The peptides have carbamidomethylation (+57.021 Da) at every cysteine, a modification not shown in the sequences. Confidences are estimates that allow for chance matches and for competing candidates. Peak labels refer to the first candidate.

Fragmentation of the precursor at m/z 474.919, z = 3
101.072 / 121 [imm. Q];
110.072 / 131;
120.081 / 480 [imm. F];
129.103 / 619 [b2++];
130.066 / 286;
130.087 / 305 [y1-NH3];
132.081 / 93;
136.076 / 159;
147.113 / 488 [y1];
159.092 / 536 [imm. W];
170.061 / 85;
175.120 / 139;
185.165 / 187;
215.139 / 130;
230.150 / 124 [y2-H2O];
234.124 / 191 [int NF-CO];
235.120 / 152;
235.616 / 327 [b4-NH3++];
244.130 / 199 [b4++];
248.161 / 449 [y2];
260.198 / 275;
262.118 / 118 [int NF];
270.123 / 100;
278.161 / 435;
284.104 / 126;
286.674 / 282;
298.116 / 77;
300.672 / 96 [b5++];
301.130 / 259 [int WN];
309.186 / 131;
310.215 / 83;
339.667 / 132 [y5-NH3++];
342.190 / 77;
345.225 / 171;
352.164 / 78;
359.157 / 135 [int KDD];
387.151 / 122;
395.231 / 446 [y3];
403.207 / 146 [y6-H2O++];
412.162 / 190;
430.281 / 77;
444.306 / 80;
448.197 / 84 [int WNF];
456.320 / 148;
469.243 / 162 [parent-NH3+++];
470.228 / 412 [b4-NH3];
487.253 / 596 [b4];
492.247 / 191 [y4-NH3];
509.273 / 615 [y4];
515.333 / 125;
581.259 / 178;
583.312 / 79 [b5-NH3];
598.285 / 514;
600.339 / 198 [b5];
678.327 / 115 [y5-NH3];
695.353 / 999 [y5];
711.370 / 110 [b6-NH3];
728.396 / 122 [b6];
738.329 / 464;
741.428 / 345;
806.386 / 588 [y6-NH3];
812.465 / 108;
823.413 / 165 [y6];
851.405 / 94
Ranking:
#1 KKDDIQWNFTK (prob. 0.99)
Elemental formula: C65H99N17O19; Bond coverage: 8 of 10; Species: Segatella baroniae; Order taken from the database: none

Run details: Source organism: Segatella baroniae B14. Sample details: strain: B14; material: cells; medium: M2-B. The peptides result from digestion with trypsin. Note that the data were acquired on Q Exactive HF with HCD fragmentation.